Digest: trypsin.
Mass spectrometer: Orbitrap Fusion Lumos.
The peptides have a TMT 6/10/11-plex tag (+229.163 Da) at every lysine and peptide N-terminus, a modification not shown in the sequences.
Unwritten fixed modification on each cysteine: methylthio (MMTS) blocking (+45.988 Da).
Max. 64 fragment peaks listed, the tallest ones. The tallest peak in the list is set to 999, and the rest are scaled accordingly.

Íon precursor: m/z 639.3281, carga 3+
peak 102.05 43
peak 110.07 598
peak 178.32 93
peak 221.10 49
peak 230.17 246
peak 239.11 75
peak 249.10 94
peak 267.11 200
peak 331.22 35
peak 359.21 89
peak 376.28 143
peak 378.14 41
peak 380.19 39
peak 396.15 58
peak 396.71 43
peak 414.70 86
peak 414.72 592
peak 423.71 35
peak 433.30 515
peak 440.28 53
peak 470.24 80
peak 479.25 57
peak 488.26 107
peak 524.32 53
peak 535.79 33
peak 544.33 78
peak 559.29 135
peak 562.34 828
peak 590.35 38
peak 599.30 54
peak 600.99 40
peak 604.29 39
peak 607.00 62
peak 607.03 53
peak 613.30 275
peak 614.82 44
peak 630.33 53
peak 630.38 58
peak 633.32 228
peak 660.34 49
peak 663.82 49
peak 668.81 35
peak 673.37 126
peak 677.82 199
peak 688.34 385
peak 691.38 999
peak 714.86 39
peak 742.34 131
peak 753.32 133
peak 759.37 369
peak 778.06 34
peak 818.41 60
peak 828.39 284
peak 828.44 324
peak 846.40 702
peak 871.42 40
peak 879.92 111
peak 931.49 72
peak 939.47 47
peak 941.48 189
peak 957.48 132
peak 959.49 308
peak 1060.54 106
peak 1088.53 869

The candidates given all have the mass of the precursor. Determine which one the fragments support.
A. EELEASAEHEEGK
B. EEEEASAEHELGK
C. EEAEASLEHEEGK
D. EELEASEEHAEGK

C (EEAEASLEHEEGK). b and y ion matches: 16 for A, 6 for B, 22 for C and 8 for D.

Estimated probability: 0.99
Assignments: 102.05: Imm-E, 110.07: Imm-H, 230.17: intact tag, 239.11: EH-CO internal, 249.10: EH-H2O internal, 267.11: EH internal, 331.22: a1+, 359.21: b1+, 376.28: y1+, 378.14: EHE-H2O internal, 380.19: LEH internal, 396.15: EHE internal, 414.72: y5++, 433.30: y2+, 470.24: b2-H2O+, 479.25: y6++, 488.26: b2+, 535.79: y7++, 544.33: y3-H2O+, 559.29: b3+, 562.34: y3+, 604.29: b9-H2O++, 613.30: b9++, 614.82: y9++, 633.32: prec-H2O+++, 660.34: a4+, 668.81: b10-H2O++, 673.37: y4-H2O+, 677.82: b10++, 688.34: b4+, 691.38: y4+, 714.86: y11++, 742.34: b11++, 759.37: b5+, 818.41: a6+, 828.39: b6-H2O+, 828.44: y5+, 846.40: b6+, 931.49: a7+, 939.47: y6-H2O+, 941.48: b7-H2O+, 957.48: y6+, 959.49: b7+, 1060.54: a8+, 1088.53: b8+